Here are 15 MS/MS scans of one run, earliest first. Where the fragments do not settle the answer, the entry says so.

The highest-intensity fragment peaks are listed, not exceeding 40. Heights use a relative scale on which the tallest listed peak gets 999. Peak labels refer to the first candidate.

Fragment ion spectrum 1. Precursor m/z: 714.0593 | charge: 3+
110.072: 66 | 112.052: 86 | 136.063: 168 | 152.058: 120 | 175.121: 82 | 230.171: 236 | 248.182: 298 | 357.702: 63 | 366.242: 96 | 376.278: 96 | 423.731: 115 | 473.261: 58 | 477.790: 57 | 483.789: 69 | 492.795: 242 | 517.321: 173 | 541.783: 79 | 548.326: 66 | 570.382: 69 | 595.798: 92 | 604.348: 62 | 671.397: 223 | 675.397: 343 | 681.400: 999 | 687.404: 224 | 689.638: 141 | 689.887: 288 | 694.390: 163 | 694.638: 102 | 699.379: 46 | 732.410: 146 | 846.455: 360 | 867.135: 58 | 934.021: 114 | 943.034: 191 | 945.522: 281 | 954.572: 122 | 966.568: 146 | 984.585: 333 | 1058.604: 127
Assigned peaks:
- 175.12: y1
- 366.24: y4++
- 541.78: y7++
- 517.32: b3
- 604.35: b4
- 732.41: b5
- 846.46: b6
- 945.52: b7
- 1058.60: b8
- 984.59: y7-H3PO4
- 492.80: y7-H3PO4++
- 681.40: prec-H3PO4+++
- 230.17: intact tag
ID: [TMT6plex]-TSVSQNVIPS[Phospho]SAQK[TMT6plex]R
How sure: tentative, 50%
Runners-up: [TMT6plex]-TSVSQNVIPSS[Phospho]AQK[TMT6plex]R (tentative, 50%)
Same sequence; the site is what is uncertain.
Source protein: Centromere protein C (CENPC, Q03188) | Precursor neutral mass: 2139.156 Da

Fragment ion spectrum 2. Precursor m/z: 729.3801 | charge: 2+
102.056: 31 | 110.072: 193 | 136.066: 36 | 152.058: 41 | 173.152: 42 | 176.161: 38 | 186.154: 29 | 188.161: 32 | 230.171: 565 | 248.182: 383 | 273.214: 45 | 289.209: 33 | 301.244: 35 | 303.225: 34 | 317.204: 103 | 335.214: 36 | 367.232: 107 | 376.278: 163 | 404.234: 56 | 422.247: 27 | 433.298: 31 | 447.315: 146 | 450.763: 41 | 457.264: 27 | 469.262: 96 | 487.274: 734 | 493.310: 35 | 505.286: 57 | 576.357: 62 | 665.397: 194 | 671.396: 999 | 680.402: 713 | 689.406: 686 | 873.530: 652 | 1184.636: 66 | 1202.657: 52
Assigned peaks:
- 376.28: y1
- 447.32: y2
- 576.36: y3
- 873.53: y6
- 317.20: b1
- 404.23: b2
- 487.27: b3-H3PO4
- 289.21: a1
- 680.40: prec-H3PO4++
- 102.06: immonium E
- 230.17: intact tag
ID: [TMT6plex]-SST[Phospho]PLSEAK[TMT6plex]
How sure: good, 90%
Runners-up: [TMT6plex]-SSTPLS[Phospho]EAK[TMT6plex] (speculative, 10%)
Same sequence; the site is what is uncertain.
Formula: C54[13C]8H107N12[15N]2O23P | Calculated mass: 1456.7580 Da | Source protein: Microtubule-associated protein 1B (MAP1B, P46821) | Precursor neutral mass: 1456.746 Da | Order taken from the database: P4-S6

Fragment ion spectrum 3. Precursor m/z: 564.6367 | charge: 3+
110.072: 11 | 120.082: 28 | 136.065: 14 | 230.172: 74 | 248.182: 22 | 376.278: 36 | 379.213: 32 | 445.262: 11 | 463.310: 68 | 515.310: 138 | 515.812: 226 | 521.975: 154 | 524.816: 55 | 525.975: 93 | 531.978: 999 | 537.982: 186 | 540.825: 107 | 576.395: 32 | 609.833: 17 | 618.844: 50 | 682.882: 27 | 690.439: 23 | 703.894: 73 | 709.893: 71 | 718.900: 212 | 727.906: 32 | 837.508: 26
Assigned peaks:
- 376.28: y1
- 463.31: y2
- 576.40: y3
- 690.44: y4
- 837.51: y5
- 540.83: y7++
- 445.26: b2
- 379.21: b5-H3PO4++
- 609.83: b9-H3PO4++
- 531.98: prec-H3PO4+++
- 120.08: immonium F
- 230.17: intact tag
ID: [TMT6plex]-QSS[Phospho]SRFNLSK[TMT6plex]
How sure: fair, 80%
Runners-up: [TMT6plex]-QSSS[Phospho]RFNLSK[TMT6plex] (speculative, 15%)
Same sequence; the site is what is uncertain.
Source protein: Serine/threonine-protein phosphatase 2A 56 kDa regulatory subunit delta isoform (PPP2R5D, Q14738) | Precursor neutral mass: 1690.888 Da

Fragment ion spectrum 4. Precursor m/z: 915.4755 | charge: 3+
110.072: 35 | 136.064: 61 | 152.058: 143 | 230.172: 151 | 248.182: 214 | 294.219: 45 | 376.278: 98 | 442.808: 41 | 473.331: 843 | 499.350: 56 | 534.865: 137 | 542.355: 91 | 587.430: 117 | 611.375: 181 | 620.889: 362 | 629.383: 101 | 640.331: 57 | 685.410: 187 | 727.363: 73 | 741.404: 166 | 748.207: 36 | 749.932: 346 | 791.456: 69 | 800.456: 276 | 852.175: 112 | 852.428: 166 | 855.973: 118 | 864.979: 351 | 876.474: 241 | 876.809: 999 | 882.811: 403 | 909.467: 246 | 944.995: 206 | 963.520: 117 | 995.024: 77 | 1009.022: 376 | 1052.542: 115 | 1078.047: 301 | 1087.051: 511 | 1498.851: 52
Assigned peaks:
- 376.28: y1
- 473.33: y2
- 640.33: y3
- 727.36: y4
- 587.43: b1
- 294.22: b1++
- 442.81: b4++
- 499.35: b5++
- 534.87: b6++
- 620.89: b8++
- 685.41: b9++
- 1498.85: b10
- 749.93: b10++
- 800.46: b11++
- 864.98: b12++
- 542.36: y3-H3PO4
- 629.38: y4-H3PO4
- 791.46: b11-H2O++
- 855.97: b12-H2O++
- 882.81: prec-H3PO4+++
- 909.47: prec-H2O+++
- 230.17: intact tag
ID: [+229.1629]-K[+229.1629]PLSLAGDEETEC[+58.0055]QSS[+79.9663]PK[+229.1629]
How sure: good, 90%
Source protein: tRNA 2'-phosphotransferase 1 (TRPT1, Q86TN4) | Precursor neutral mass: 2743.405 Da

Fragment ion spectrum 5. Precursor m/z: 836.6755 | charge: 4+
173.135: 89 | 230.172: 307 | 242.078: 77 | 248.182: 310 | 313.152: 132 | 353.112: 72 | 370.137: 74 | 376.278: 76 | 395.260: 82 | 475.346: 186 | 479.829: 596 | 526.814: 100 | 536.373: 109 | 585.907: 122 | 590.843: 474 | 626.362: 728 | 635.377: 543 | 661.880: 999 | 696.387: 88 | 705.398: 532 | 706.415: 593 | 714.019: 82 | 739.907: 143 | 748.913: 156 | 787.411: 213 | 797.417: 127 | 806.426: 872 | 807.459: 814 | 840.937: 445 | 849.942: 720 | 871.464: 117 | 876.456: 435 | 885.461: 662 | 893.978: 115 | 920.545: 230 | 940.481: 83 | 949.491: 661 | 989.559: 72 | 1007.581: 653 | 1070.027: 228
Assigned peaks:
- 475.35: y2
- 526.81: b6++
- 590.84: b7++
- 626.36: b8++
- 661.88: b9++
- 705.40: b10++
- 748.91: b11++
- 806.43: b12++
- 849.94: b13++
- 885.46: b14++
- 949.49: b15++
- 696.39: b10-H2O++
- 739.91: b11-H2O++
- 797.42: b12-H2O++
- 840.94: b13-H2O++
- 876.46: b14-H2O++
- 940.48: b15-H2O++
- 1070.03: b18-H3PO4++
- 230.17: intact tag
ID: [+229.1629]-K[+229.1629]GGSYTQAASSDSAQGS[+79.9663]DVSLTAC[+58.0055]K[+229.1629]V
How sure: tentative, 55%
Runners-up: [+229.1629]-K[+229.1629]GGSYTQAASSDSAQGSDVS[+79.9663]LTAC[+58.0055]K[+229.1629]V (speculative, 15%); [+229.1629]-K[+229.1629]GGSYTQAASSDSAQGSDVSLT[+79.9663]AC[+58.0055]K[+229.1629]V (speculative, 15%)
Same sequence; the site is what is uncertain.
Source protein: HLA class I histocompatibility antigen, A alpha chain (HLA-A, P04439) | Precursor neutral mass: 3342.673 Da

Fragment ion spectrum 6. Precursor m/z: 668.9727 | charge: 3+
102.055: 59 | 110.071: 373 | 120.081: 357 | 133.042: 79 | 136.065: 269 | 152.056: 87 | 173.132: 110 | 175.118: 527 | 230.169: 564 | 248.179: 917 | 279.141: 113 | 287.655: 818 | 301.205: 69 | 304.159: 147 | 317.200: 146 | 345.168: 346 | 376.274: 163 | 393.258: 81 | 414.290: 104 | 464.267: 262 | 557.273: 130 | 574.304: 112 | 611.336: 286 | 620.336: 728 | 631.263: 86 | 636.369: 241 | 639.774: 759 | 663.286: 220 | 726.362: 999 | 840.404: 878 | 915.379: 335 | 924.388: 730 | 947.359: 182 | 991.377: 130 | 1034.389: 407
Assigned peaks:
- 175.12: y1
- 304.16: y2
- 574.30: y4
- 287.66: y4++
- 345.17: y5++
- 317.20: b1
- 464.27: b2
- 611.34: b3
- 726.36: b4
- 840.40: b5
- 557.27: y4-NH3
- 279.14: y4-NH3++
- 947.36: y7-H2O
- 1034.39: y8-H2O
- 631.26: y10-H2O++
- 663.29: prec-NH3+++
- 102.06: immonium E
- 120.08: immonium F
- 230.17: intact tag
ID: [+229.1629]-SFFDNISC[+58.0055]DDNRER
How sure: good, 90%
Source protein: Protein LSM14 homolog A (LSM14A, Q8ND56) | Precursor neutral mass: 2003.896 Da

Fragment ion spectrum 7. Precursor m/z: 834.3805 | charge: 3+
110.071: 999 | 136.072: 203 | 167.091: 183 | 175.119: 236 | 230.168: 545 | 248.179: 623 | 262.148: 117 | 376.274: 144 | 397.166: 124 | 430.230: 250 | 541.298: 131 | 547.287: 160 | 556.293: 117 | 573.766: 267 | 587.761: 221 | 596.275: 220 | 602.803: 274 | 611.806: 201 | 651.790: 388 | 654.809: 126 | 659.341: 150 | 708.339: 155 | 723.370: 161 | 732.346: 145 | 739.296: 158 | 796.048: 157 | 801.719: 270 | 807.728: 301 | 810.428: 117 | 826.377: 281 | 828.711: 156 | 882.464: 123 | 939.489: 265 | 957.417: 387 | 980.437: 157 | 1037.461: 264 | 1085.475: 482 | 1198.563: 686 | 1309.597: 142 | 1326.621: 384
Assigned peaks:
- 175.12: y1
- 262.15: y2
- 397.17: b1
- 739.30: b4
- 980.44: b7
- 1037.46: b8
- 587.76: b9++
- 651.79: b10++
- 708.34: b11++
- 1309.60: y10-H2O
- 430.23: b2-H3PO4
- 882.46: b7-H3PO4
- 939.49: b8-H3PO4
- 602.80: b10-H3PO4++
- 659.34: b11-H3PO4++
- 723.37: b12-H3PO4++
- 801.72: prec-H3PO4+++
- 110.07: immonium H
- 230.17: intact tag
ID: [+229.1629]-S[+79.9663]MPNLGAGHQLQMC[+58.0055]YQISR
How sure: good, 90%
Source protein: Adhesion G protein-coupled receptor L2 (ADGRL2, O95490) | Precursor neutral mass: 2500.120 Da

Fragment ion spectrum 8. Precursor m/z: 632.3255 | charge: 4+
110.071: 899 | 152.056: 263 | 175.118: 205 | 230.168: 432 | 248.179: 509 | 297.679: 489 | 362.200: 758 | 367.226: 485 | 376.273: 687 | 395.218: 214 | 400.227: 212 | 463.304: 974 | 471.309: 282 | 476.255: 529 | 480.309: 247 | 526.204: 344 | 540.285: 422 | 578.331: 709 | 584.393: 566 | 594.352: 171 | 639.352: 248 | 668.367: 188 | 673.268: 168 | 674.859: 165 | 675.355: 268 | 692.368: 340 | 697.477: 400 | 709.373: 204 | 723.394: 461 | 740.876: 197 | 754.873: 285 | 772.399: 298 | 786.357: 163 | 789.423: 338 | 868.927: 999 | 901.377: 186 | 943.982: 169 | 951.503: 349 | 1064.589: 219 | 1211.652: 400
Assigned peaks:
- 376.27: y1
- 463.30: y2
- 578.33: y3
- 692.37: y4
- 789.42: y5
- 395.22: y5++
- 367.23: b1
- 480.31: b2
- 594.35: b3
- 297.68: b3++
- 723.39: b4
- 362.20: b4++
- 951.50: b6
- 476.26: b6++
- 1064.59: b7
- 1211.65: b8
- 674.86: b9++
- 772.40: y5-NH3
- 110.07: immonium H
- 230.17: intact tag
- 675.36: b9++ isotope
ID: [+229.1629]-HLNEIDLFHC[+58.0055]IDPNDSK[+229.1629]
How sure: good, 90%
Source protein: Prostaglandin E synthase 3 (PTGES3, Q15185) | Precursor neutral mass: 2525.273 Da

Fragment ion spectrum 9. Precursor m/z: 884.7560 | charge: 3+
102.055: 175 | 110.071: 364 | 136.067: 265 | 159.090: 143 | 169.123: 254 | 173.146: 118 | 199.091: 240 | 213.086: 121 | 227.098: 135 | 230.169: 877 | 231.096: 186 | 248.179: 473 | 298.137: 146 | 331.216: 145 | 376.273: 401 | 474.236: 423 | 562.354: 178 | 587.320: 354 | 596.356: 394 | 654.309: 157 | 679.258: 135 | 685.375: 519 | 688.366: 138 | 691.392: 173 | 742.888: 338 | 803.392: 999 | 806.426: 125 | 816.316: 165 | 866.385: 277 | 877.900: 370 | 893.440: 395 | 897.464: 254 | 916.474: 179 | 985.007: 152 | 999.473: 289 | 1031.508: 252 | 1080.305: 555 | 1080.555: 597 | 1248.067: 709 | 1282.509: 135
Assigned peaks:
- 376.27: y1
- 596.36: y3
- 897.46: y5
- 685.38: y7++
- 742.89: y8++
- 893.44: y10++
- 999.47: y12++
- 331.22: b1
- 159.09: immonium W
- 230.17: intact tag
ID: [+229.1629]-TYC[+58.0055]PDWDDK[+229.1629]DWDYGK[+229.1629]
How sure: good, 90%
Source protein: Dual specificity protein kinase CLK1 (CLK1, P49759) | Precursor neutral mass: 2651.246 Da

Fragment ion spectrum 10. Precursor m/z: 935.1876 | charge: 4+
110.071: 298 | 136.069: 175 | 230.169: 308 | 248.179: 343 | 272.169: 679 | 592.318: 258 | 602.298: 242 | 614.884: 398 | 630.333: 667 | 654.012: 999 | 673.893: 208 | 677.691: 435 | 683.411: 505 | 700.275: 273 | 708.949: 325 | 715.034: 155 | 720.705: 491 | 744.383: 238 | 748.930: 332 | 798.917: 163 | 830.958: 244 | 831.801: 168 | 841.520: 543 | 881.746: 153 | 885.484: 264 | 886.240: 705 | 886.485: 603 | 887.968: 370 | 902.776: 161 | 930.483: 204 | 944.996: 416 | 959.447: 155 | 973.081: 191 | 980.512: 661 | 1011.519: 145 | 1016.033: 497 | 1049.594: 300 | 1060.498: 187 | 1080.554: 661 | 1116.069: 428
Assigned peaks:
- 272.17: y2
- 700.28: y5
- 614.88: b7++
- 683.41: b8++
- 748.93: b9++
- 887.97: b11++
- 592.32: b11+++
- 945.00: b12++
- 630.33: b12+++
- 980.51: b13++
- 654.01: b13+++
- 1016.03: b14++
- 677.69: b14+++
- 1080.55: b15++
- 720.71: b15+++
- 1116.07: b16++
- 744.38: b16+++
- 602.30: y5-H3PO4
- 959.45: y8-H3PO4
- 1060.50: y9-H3PO4
- 110.07: immonium H
- 230.17: intact tag
ID: [+229.1629]-K[+229.1629]NIIEATHMYDNAAEAC[+58.0055]STTEEVFNS[+79.9663]PR
How sure: good, 90%
Source protein: Rho GTPase-activating protein 35 (ARHGAP35, Q9NRY4) | Precursor neutral mass: 3736.721 Da

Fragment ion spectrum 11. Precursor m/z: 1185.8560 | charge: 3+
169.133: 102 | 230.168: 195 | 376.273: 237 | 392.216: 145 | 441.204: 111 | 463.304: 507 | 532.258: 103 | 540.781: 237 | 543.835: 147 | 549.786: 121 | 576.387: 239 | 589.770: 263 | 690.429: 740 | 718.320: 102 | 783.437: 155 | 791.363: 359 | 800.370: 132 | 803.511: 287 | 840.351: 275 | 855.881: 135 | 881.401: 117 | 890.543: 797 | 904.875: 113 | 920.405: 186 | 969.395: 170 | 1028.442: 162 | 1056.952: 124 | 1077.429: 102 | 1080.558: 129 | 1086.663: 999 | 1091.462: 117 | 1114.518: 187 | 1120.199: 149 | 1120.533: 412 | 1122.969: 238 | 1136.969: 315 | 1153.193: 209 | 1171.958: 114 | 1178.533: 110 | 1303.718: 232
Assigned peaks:
- 376.27: y1
- 463.30: y2
- 576.39: y3
- 690.43: y4
- 803.51: y5
- 890.54: y6
- 1086.66: y8
- 543.84: y8++
- 881.40: b5
- 441.20: b5++
- 392.22: b5-H3PO4++
- 532.26: b7-H3PO4++
- 1178.53: b8-H3PO4
- 589.77: b8-H3PO4++
- 718.32: b10-H3PO4++
- 840.35: b12-H3PO4++
- 904.88: b13-H3PO4++
- 969.40: b14-H3PO4++
- 1077.43: b16-H3PO4++
- 1153.19: prec-H3PO4+++
- 230.17: intact tag
ID: [+229.1629]-NVRS[+79.9663]DIS[+79.9663]DQEEDEESEGC[+58.0055]PVSINLSK[+229.1629]
How sure: good, 90%
Source protein: Pericentriolar material 1 protein (PCM1, Q15154) | Precursor neutral mass: 3554.546 Da

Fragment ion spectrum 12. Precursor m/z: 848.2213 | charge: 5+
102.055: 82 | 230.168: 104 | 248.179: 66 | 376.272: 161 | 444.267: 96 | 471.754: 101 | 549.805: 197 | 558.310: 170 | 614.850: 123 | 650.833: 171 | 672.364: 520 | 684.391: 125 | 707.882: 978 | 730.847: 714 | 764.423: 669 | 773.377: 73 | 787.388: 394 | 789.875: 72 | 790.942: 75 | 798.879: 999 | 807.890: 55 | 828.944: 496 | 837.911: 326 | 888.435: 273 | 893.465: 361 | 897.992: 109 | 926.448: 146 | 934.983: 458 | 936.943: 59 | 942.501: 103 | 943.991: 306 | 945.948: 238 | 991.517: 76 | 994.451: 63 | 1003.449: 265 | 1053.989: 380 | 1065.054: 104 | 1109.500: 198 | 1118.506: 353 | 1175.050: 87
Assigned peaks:
- 376.27: y1
- 942.50: y6
- 471.75: y6++
- 549.81: y7++
- 650.83: y9++
- 444.27: b4++
- 558.31: b6++
- 614.85: b7++
- 672.36: b8++
- 707.88: b9++
- 102.06: immonium E
- 230.17: intact tag
ID: [+229.1629]-NK[+229.1629]ADNNIDANEETLETDDTTIC[+58.0055]SDRPPENEK[+229.1629]
How sure: good, 90%
Source protein: Activating transcription factor 7-interacting protein 1 (ATF7IP, Q6VMQ6) | Precursor neutral mass: 4236.070 Da

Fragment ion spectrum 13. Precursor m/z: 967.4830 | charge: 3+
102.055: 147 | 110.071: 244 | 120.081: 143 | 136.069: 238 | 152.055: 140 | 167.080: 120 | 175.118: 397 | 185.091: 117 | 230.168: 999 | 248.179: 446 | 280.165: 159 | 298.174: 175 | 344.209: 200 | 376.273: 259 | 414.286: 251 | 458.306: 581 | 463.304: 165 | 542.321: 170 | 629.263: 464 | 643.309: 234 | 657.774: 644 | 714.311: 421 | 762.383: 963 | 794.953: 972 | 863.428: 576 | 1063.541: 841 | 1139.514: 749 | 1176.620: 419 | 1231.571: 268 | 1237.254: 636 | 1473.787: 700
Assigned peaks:
- 175.12: y1
- 762.38: y6
- 863.43: y7
- 1063.54: y9
- 1176.62: y10
- 1473.79: y13
- 629.26: b9++
- 657.77: b10++
- 714.31: b11++
- 542.32: b3-H3PO4
- 167.08: internal PS-H2O
- 185.09: internal PS
- 280.17: internal LPS-H2O
- 298.17: internal LPS
- 102.06: immonium E
- 230.17: intact tag
ID: [TMT6plex]-RSS[Phospho]EASQSDGLPSLLSLTPAQQYR
How sure: speculative, 30%
Runners-up: [TMT6plex]-RSSEAS[Phospho]QSDGLPSLLSLTPAQQYR (speculative, 25%); [TMT6plex]-RS[Phospho]SEASQSDGLPSLLSLTPAQQYR (speculative, 20%); [TMT6plex]-RSSEASQS[Phospho]DGLPSLLSLTPAQQYR (speculative, 15%)
Same sequence; the site is what is uncertain.
Source protein: Transcriptional activator GLI3 (GLI3, P10071) | Precursor neutral mass: 2899.427 Da

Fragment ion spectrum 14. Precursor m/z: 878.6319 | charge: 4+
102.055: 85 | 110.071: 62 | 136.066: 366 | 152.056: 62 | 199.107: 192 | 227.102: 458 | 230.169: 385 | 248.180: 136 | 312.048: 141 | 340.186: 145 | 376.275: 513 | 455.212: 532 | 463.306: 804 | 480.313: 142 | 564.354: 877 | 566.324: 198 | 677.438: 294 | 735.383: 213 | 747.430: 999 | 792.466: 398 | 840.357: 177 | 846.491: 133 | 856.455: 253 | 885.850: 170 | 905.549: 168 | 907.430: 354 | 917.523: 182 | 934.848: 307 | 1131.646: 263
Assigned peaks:
- 376.28: y1
- 463.31: y2
- 564.35: y3
- 677.44: y4
- 792.47: y5
- 905.55: y6
- 1131.65: y8
- 566.32: y8++
- 480.31: b2
- 856.46: b6
- 199.11: internal EP-CO
- 227.10: internal EP
- 340.19: internal PEL
- 455.21: internal PELD
- 102.06: immonium E
- 110.07: immonium H
- 230.17: intact tag
ID: [+229.1629]-LHGGFDS[+79.9663]DC[+58.0055]S[+79.9663]EDGEALNGEPELDLTSK[+229.1629]
How sure: good, 90%
Source protein: GTP-binding protein 1 (GTPBP1, O00178) | Precursor neutral mass: 3510.498 Da

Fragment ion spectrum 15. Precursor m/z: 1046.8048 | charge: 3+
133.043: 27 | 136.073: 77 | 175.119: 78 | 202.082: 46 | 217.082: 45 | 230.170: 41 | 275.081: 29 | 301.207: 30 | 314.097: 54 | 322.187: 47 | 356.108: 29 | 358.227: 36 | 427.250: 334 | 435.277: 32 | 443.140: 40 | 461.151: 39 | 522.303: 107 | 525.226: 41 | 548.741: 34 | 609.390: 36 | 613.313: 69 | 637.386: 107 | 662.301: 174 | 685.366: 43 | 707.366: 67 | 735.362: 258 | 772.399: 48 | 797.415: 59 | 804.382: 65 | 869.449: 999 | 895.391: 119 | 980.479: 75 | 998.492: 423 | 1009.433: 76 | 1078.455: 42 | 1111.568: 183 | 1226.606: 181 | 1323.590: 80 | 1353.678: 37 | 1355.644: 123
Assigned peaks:
- 175.12: y1
- 322.19: y2
- 522.30: y4
- 685.37: y5
- 772.40: y6
- 869.45: y7
- 998.49: y8
- 1111.57: y9
- 1226.61: y10
- 1355.64: y11
- 301.21: b1
- 358.23: b2
- 525.23: b3
- 735.36: b5
- 980.48: y8-H2O
- 427.25: b3-H3PO4
- 637.39: b5-H3PO4
- 707.37: a5
- 202.08: internal NS
- 217.08: internal SE
- 461.15: internal DSEE
- 136.07: immonium Y
- 230.17: intact tag
ID: [+229.1629]-AGS[+79.9663]PLC[+58.0055]NSNLQDSEEDIEPSYSLFR
How sure: good, 90%
Source protein: Rho GTPase-activating protein 35 (ARHGAP35, Q9NRY4) | Precursor neutral mass: 3137.393 Da

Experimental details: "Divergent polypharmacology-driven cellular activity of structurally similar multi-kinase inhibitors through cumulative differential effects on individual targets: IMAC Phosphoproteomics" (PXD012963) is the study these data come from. Species sampled: Homo sapiens. The study compares two structurally related multi-kinase inhibitors, foretinib and cabozantinib, in lung cancer cells to explain their different anticancer activity. This dataset holds IMAC phosphoproteomics of H1155 cells treated with either drug or DMSO in duplicate, with all six samples combined in one TMT 6-plex pool and split into fractions. Cleaved with trypsin. Which instrument? Q Exactive.